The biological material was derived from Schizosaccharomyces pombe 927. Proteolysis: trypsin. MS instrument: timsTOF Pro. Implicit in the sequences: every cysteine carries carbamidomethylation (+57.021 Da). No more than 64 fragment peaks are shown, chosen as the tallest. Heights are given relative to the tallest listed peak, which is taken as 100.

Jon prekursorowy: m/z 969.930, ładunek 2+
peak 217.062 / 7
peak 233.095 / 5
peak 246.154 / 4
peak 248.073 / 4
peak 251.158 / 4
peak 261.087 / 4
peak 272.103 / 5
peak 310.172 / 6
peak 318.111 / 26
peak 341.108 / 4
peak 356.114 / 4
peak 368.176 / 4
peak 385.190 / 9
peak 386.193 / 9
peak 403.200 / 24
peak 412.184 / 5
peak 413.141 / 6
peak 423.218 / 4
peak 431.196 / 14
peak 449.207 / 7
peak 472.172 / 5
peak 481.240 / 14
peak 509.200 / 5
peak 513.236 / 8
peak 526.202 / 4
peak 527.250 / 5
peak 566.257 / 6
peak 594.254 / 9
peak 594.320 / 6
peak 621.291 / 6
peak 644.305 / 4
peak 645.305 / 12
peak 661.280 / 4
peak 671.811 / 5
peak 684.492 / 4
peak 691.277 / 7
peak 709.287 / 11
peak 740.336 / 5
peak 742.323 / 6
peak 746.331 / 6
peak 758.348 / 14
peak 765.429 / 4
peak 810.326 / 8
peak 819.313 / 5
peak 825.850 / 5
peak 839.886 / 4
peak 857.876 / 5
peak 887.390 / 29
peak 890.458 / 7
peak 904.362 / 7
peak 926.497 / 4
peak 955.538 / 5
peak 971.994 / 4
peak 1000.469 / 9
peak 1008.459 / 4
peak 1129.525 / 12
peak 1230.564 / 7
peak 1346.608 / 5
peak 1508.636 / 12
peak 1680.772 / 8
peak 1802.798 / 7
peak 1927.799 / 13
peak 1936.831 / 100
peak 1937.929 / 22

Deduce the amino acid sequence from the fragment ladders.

The precursor, m/z 969.930 with charge state 2+, has neutral mass 1937.845 Da.

y ladder, starting at 19.018 for water plus a proton, read from the C-terminus:
y2 310.172: +291.154 = a gap (could be K + Y, in either order)
y4 481.240: +171.068 = a gap (could be G + N, in either order)
y5 644.305: +163.065 = Y
y6 758.348: +114.043 = N
y7 887.390: +129.042 = E
y8 1000.469: +113.079 = L/I
y9 1129.525: +129.056 = E
y10 1230.564: +101.039 = T
y12 1508.636: +278.072 = a gap (could be D + Y, or M + M(+15.99), in either order)
Remainder from the last y ion to MH+: 430.22 = residues not identified by this step

b ladder, starting at 1.007 for a proton, read from the N-terminus:
b2 261.087: +260.080 = a gap (could be E + M, in either order)
b3 318.111: +57.024 = G
b4 431.196: +113.085 = L/I
b5 594.254: +163.058 = Y
b6 709.287: +115.033 = D
b7 810.326: +101.039 = T

The steps fix [260.080 Da]GLYDTELENY[171.068 Da][291.154 Da], where a mass stands for residues that they leave open. L is written for L/I.

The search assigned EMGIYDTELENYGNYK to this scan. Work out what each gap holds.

Gap 260.080 -> EM (260.083)
Gap 171.068 -> GN (171.064)
Gap 291.154 -> YK (291.158)
Whole peptide: calculated 1937.835 Da, measured 1937.845.

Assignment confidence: 99%
Explained peaks:
887.390 → y7
318.111 → b3
403.200 → a4
431.196 → b4
758.348 → y6
481.240 → y4
1129.525 → y9
1508.636 → y12
709.287 → b6
594.254 → b5
1000.469 → y8
810.326 → b7
1230.564 → y10
691.277 → b6-H2O
310.172 → y2
746.331 → y12-NH3++
233.095 → a2
839.886 → y14++
644.305 → y5
261.087 → b2